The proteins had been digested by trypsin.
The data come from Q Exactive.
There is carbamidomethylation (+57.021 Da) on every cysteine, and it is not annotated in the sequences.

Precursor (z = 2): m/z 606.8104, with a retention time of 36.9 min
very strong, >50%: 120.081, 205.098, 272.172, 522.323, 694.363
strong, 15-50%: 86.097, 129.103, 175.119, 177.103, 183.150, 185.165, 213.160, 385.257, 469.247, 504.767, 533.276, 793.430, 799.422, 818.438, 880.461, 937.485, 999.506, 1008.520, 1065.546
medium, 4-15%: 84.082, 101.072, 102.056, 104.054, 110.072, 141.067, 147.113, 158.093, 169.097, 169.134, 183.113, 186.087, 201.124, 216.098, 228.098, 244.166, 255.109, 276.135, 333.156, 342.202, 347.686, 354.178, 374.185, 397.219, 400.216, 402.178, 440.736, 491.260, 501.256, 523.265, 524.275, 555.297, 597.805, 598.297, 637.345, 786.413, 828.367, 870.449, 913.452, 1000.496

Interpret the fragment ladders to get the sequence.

A precursor at m/z 606.8104 with charge 2+ means a neutral mass of 1211.606 Da.

y ladder (C-terminus first), start = water + proton (19.018):
y1 175.119: +156.101 = R
y2 272.172: +97.053 = P
y3 385.257: +113.085 = L/I
y5 637.345: +252.088 = maybe D + H; order not shown
y6 694.363: +57.018 = G
y7 793.430: +99.067 = V
y8 880.461: +87.031 = S
y9 937.485: +57.024 = G
y10 1008.520: +71.035 = A
y11 1065.546: +57.026 = G
Subtract the last y ion from the whole peptide (MH+): 147.07 = F

Starting from a proton (1.007), the b series reads from the N-terminus:
b2 205.098: +204.091 = maybe F + G; order not shown
b3 276.135: +71.037 = A
b4 333.156: +57.021 = G
b? 828.367: +495.211 = residues not identified by this step
Last b ion to MH+ minus water: 366.24 = residues not identified by this step

Reading, N- to C-terminus: FGAGSVG[252.088 Da]LPR (unresolved stretches are given as masses). Any L could be I.

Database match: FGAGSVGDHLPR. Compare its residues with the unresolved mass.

DH weighs 252.086, for the gap of 252.088.
Calculated mass 1211.605 Da; observed 1211.606 Da.

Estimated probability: 0.99
Peaks accounted for: [(86.097, "immonium L/I"), (110.072, "immonium H"), (120.081, "immonium F"), (158.093, "y1-NH3"), (175.119, "y1"), (177.103, "a2"), (186.087, "int(GAG)"), (205.098, "b2"), (216.098, "int(AGS)"), (272.172, "y2"), (276.135, "b3"), (333.156, "b4"), (347.686, "y6++"), (385.257, "y3"), (397.219, "y7++"), (402.178, "b5-H2O"), (440.736, "y8++"), (469.247, "y9++"), (504.767, "y10++"), (524.275, "y11-H2O++"), (533.276, "y11++"), (597.805, "precursor-H2O++"), (598.297, "precursor-NH3++"), (637.345, "y5"), (694.363, "y6"), (793.430, "y7"), (828.367, "b9"), (880.461, "y8"), (937.485, "y9"), (1008.520, "y10"), (1065.546, "y11")]